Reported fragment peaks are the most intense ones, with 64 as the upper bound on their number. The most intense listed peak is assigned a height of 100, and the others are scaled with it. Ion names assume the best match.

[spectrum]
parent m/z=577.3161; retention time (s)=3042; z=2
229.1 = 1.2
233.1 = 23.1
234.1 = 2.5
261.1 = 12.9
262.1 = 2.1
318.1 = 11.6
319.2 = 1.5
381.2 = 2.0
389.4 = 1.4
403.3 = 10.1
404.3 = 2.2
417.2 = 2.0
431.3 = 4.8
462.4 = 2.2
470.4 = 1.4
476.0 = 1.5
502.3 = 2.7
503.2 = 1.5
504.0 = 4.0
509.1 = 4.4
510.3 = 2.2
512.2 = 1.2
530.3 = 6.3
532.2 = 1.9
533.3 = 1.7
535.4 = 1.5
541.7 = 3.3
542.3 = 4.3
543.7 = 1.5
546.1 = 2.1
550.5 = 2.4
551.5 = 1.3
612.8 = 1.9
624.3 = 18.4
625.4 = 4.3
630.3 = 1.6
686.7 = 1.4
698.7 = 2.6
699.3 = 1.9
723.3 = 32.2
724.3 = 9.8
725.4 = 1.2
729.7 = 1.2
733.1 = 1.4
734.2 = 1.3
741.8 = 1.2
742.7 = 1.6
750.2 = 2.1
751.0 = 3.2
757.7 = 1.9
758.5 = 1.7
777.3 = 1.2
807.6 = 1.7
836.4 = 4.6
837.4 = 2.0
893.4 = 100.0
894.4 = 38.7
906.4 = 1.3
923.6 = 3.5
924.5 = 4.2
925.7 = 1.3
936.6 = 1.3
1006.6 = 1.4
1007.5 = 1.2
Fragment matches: {"510.3": "y4", "624.3": "y5", "723.3": "y6", "836.4": "y7", "893.4": "y8", "504.0": "y9++", "261.1": "b2", "318.1": "b3", "431.3": "b4", "530.3": "b5", "233.1": "a2", "403.3": "a4", "502.3": "a5", "625.4": "y5 M+1", "724.3": "y6 M+1", "837.4": "y7 M+1", "894.4": "y8 M+1"}
Sequence: FIGLVNEYAK
Probability: 99%
Monoisotopic mass: 1152.6179 Da
Intensity explained: 76%
Residues whose order the peaks leave open: E7-K10

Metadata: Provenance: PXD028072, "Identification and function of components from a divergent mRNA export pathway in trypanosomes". Biological source: Trypanosoma cruzi Dm28c. Affinity-purified proteins were run into 4–12% NuPAGE gel, silver-stained, excised and digested in-gel with trypsin; peptides were analysed by nano LC-MS/MS on C18 with an Orbitrap (data-dependent CID). The protease here was trypsin. The peptides were measured on LTQ Orbitrap XL ETD. Fragments were measured at unit resolution, so match them within 0.5 m/z.